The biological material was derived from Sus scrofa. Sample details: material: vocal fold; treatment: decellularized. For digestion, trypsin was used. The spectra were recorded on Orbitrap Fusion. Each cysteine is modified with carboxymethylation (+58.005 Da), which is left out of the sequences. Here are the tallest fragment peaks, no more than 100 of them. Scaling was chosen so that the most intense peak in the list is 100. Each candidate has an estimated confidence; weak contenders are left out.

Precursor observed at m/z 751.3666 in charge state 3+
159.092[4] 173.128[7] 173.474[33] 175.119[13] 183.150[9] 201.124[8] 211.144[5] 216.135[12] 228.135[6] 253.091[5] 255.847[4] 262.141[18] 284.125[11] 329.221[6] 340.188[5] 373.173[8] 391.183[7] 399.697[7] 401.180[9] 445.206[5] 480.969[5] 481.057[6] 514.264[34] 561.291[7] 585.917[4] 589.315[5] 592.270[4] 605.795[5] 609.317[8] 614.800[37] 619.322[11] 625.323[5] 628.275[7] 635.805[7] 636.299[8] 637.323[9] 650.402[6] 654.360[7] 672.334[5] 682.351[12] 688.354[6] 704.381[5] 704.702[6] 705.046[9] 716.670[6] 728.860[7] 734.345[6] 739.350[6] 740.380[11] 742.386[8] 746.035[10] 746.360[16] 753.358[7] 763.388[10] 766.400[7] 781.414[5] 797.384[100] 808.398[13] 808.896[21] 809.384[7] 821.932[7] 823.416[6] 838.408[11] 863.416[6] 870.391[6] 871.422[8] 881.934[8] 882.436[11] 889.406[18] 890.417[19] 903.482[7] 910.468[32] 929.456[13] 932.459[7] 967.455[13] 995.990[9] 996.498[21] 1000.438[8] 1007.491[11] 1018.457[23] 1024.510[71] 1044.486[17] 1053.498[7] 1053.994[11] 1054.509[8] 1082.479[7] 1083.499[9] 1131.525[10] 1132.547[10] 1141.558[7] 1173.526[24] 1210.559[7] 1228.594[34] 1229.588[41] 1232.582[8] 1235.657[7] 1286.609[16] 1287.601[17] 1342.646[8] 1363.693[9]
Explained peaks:
797.384,b_7
1024.510,b_9
1229.588,y_10 isotope
614.800,y_10^2+
1228.594,y_10
514.264,b_4
910.468,b_8
1018.457,y_8
808.896,b_14^2+ isotope
890.417,y_7 isotope
262.141,y_2
889.406,y_7
1044.486,b_18-H2O^2+
808.398,b_14^2+
682.351,b_6
619.322,y_5-H2O
882.436,b_15^2+ isotope
284.125,internal PAD
1053.994,b_18^2+ isotope
1007.491,b_9-NH3
1131.525,y_9
1363.693,b_12
183.150,internal LP-CO
995.990,b_17^2+
401.180,b_3
637.323,y_5
609.317,b_11-NH3^2+
881.934,b_15^2+
373.173,y_3-H2O
1342.646,y_11
1000.438,y_8-H2O
391.183,y_3
1053.498,b_18^2+
561.291,b_10^2+
654.360,a_6
228.135,internal LN
734.345,y_6-H2O
739.350,internal PLEHDF
605.795,y_10-H2O^2+
340.188,internal ELP
211.144,internal LP
445.206,y_7^2+
Proposed peptide: RDELPADLNPLEHDFVEDK - 0.99
Modifications: none
Calculated monoisotopic mass: 2251.0757 Da
Intensity explained: 58%
Bonds covered: 14 of 18
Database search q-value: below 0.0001
Order not shown by the fragments: R1-E3, P5-A6, H13-D14